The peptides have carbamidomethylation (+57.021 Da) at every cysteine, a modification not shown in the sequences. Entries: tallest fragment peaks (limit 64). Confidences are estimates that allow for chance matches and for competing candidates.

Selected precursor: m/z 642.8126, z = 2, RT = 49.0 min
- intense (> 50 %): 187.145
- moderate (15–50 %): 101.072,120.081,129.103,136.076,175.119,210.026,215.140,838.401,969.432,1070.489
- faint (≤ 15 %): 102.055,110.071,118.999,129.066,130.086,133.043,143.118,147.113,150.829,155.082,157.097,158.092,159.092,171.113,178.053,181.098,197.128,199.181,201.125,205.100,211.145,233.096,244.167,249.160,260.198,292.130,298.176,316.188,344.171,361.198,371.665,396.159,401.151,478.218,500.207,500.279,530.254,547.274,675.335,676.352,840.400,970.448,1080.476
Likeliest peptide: TLTMYQWWR 0.99
Error: -1.1 ppm; Explained intensity: 67%; From protein: Cytochrome c oxidase subunit 3 (MT-CO3, P00414); Location: 51-59
Identified fragments: 101.072 = imm. Q, 136.076 = imm. Y, 158.092 = y_1-NH3, 159.092 = imm. W, 175.119 = y_1, 187.145 = a_2, 197.128 = b_2-H2O, 205.100 = int. TM-CO, 215.140 = b_2, 233.096 = int. TM, 292.130 = int. YQ, 298.176 = b_3-H2O, 316.188 = b_3, 344.171 = y_2-NH3, 361.198 = y_2, 396.159 = int. TMY, 530.254 = y_3-NH3, 547.274 = y_3, 675.335 = y_4, 838.401 = y_5, 969.432 = y_6, 1070.489 = y_7

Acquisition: Organism: Homo sapiens. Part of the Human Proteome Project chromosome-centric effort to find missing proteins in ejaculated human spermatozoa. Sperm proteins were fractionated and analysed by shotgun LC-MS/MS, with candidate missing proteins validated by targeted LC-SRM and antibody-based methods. Conditions of this sample: material: ejaculated spermatozoa. Which fragmentation method? HCD.